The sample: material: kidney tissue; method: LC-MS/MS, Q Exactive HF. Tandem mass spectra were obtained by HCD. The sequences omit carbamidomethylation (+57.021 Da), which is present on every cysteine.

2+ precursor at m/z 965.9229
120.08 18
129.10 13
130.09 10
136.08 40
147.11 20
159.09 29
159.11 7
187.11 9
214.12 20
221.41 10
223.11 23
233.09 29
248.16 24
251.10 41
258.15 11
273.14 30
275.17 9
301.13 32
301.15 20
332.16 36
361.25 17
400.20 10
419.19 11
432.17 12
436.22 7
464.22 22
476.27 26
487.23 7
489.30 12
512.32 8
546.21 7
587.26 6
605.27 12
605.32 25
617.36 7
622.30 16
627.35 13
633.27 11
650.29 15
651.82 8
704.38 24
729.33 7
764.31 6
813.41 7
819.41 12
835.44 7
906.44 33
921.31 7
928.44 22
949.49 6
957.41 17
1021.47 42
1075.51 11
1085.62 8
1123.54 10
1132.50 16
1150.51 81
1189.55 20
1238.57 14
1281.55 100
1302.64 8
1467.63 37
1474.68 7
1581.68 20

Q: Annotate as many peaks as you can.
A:
  147.11 y1
  248.16 y2
  361.25 y3
  476.27 y4
  605.32 y5
  704.38 y6
  819.41 y7
  906.44 y8
  1021.47 y9
  1150.51 y10
  1281.55 y11
  1467.63 y12
  1581.68 y13
  251.10 b2
  464.22 b4
  650.29 b5
  129.10 y1-18
  130.09 y1-17
  1132.50 y10-18
  233.09 b2-18
  332.16 b3-18
  633.27 b5-17
  764.31 b6-17
  223.11 a2
  436.22 a4
  622.30 a5
  957.41 p-17^2
  159.11 int. SV-28
  187.11 int. SV
  214.12 int. VN
  273.14 int. NW-28
  301.13 int. NW
  301.15 int. SVN
  400.20 int. VNW
  432.17 int. NWM
  487.23 int. SVNW
  136.08 imm Y
  159.09 imm W

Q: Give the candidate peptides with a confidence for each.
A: YSVNWMEDSDVEDLTK
Probability: 0.99
Further peaks fit a co-eluting peptide: RLLEDGEDFNLGDALDSSNSMQTIQK, charge 3, m/z 966.13; its peaks: y2 275.17, y4 489.30, b4 512.32, y5 617.36, b5 627.35, b7 813.41, y7 835.44, b8 928.44, b9 1075.51, y10 1123.54, b10 1189.55, y11 1238.57, b11 1302.64, b13 1474.68